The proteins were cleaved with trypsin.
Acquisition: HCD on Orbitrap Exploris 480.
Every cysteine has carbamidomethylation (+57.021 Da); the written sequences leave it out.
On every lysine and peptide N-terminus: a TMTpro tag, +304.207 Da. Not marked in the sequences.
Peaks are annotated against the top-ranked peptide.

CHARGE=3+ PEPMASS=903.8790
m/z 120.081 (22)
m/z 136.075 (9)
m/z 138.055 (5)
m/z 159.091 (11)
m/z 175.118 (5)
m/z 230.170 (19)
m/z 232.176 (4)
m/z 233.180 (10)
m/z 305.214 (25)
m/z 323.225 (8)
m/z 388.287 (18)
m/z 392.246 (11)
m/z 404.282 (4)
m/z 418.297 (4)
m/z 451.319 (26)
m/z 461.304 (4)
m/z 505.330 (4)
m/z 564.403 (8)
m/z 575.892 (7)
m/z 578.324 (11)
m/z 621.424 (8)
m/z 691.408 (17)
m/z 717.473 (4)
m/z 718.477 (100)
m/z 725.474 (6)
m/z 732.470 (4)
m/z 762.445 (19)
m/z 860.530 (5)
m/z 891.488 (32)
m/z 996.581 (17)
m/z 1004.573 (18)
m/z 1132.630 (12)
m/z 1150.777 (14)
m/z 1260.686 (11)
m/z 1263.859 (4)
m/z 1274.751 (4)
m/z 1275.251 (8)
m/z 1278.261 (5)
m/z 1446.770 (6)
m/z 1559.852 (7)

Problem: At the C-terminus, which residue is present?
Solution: Lysine (K).

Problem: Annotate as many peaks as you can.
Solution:
| m/z | ion |
|---|---|
| 159.091 | immonium W |
| 305.214 | cleaved tag |
| 392.246 | b1+ |
| 451.319 | y1+ |
| 564.403 | y2+ |
| 575.892 | y5++ |
| 578.324 | b2+ |
| 621.424 | y3+ |
| 691.408 | b3+ |
| 718.477 | y4+ |
| 725.474 | y7++ |
| 732.470 | internal WLK |
| 762.445 | b4+ |
| 860.530 | internal QWLK |
| 891.488 | b5+ |
| 996.581 | b11++ |
| 1004.573 | b6+ |
| 1132.630 | b7+ |
| 1150.777 | y5+ |
| 1260.686 | b8+ |
| 1263.859 | y6+ |
| 1446.770 | b9+ |
| 1559.852 | b10+ |

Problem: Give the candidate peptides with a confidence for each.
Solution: {"SWLAELQQWLKPGLK": "99%"}